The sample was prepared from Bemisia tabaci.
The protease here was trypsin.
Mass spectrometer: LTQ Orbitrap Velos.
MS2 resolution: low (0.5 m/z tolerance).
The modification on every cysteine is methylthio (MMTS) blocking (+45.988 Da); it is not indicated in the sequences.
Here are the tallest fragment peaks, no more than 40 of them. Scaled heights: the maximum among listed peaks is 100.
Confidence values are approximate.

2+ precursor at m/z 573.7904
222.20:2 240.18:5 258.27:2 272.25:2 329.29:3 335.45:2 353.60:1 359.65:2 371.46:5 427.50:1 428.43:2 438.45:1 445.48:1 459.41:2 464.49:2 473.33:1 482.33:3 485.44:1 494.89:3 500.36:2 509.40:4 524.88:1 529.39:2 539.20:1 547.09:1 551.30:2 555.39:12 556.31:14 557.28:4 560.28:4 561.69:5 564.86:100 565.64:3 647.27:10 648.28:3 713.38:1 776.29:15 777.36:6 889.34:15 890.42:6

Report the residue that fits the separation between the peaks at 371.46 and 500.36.
The two peaks differ by 128.90; this matches glutamate (E), residue mass 129.04.

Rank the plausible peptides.
EKIESSNSPR (prob. 99%)

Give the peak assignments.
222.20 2 none
240.18 5 b2-H2O
258.27 2 none
272.25 2 none
329.29 3 none
335.45 2 none
353.60 1 none
359.65 2 none
371.46 5 b3
427.50 1 none
428.43 2 none
438.45 1 none
445.48 1 none
459.41 2 none
464.49 2 none
473.33 1 none
482.33 3 b4-H2O
485.44 1 none
494.89 3 none
500.36 2 b4
509.40 4 y9²⁺
524.88 1 none
529.39 2 none
539.20 1 none
547.09 1 none
551.30 2 none
555.39 12 none
556.31 14 none
557.28 4 none
560.28 4 y5
561.69 5 none
564.86 100 parent-H2O²⁺
565.64 3 none
647.27 10 y6
648.28 3 y6 M+1
713.38 1 none
776.29 15 y7
777.36 6 y7 M+1
889.34 15 y8
890.42 6 y8 M+1

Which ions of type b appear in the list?
b3 and b4.

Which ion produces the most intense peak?
Peak m/z 564.86 -> parent-H2O²⁺: the whole peptide after loss of water.

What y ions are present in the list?
y5, y6, y7, y8 and y9.

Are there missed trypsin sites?
Missed cleavage count: 1; located after K2.